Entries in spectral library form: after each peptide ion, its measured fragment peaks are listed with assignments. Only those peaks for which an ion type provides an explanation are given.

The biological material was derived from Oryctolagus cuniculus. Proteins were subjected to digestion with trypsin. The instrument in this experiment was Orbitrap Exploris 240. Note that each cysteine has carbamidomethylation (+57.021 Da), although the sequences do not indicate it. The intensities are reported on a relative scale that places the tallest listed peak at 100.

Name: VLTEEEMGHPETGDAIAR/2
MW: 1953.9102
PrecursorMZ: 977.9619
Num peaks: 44
110.071 7 Imm-H
175.119 11 y1
185.165 8 a2
195.087 2 internal GH
213.160 8 b2
231.097 5 internal TE
246.156 2 y2
259.094 2 internal EE
296.197 2 b3-18
314.208 3 b3
326.128 2 internal MGH
359.240 2 y3
360.141 5 internal TEE
425.239 2 b4-18
430.278 21 y4
443.254 2 b4
489.184 4 internal TEEE
524.760 2 y10-18^2
533.768 2 y10^2
554.288 2 b5-18
572.291 3 b5
627.800 4 y12^2
683.322 3 b6-18
701.335 4 b6
703.374 10 y7
756.843 4 y14^2
821.365 2 y15^2
832.406 6 y8
871.887 9 y16^2
889.392 3 b8
912.449 2 y9-17
928.423 4 y17^2
929.469 100 y9
968.962 4 precursor-18^2
998.457 13 a9
1026.456 12 b9
1066.533 14 y10
1123.547 24 y11
1254.586 13 y12
1383.638 8 y13
1512.673 5 y14
1525.643 3 b14
1641.711 3 y15
1742.789 4 y16
Match probability: 0.99

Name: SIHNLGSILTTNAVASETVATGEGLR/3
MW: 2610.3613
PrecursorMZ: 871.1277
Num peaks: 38
110.071 60 Imm-H
143.118 15 internal LG-28
158.093 13 y1-17
171.113 12 internal LG
173.129 14 a2
175.120 50 y1
187.145 11 internal LT-28
201.124 14 b2
215.140 15 internal LT
216.099 14 internal TN
287.137 10 internal TNA
288.204 12 y2
338.180 14 b3
345.224 18 y3
388.183 13 internal TTNA
452.227 14 b4
531.289 30 y5
560.315 10 b11-18^2
565.311 19 b5
622.334 15 b6
632.337 38 y6
652.852 12 b13-18^2
653.356 16 b13-18^2 M+1
661.859 35 b13^2
691.359 12 b7-18
703.376 70 y7
709.372 15 b7
802.445 35 y8
804.440 32 b8-18
822.459 25 b8
903.491 60 y9
935.535 29 b9
1032.527 29 y10
1119.570 69 y11
1172.599 18 y12-18
1190.602 100 y12
1289.667 25 y13
1322.703 11 b13
Match probability: 0.99

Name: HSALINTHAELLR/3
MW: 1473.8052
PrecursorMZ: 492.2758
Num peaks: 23
110.071 100 Imm-H
112.087 4 Imm-R-17
157.133 7 internal AL-28
158.092 5 y1-17
159.076 4 internal SA
175.119 28 y1
185.127 3 internal AL
225.099 9 b2
271.177 3 y2-17
272.160 5 internal SAL
369.716 6 y6^2
391.208 3 b4-18
401.287 5 y3
409.219 6 b4
522.305 3 b5
530.331 7 y4
601.368 20 y5
636.351 3 b6
719.385 3 b7-18
738.426 10 y6
839.480 6 y7
953.518 10 y8
1066.603 4 y9
Match probability: 0.99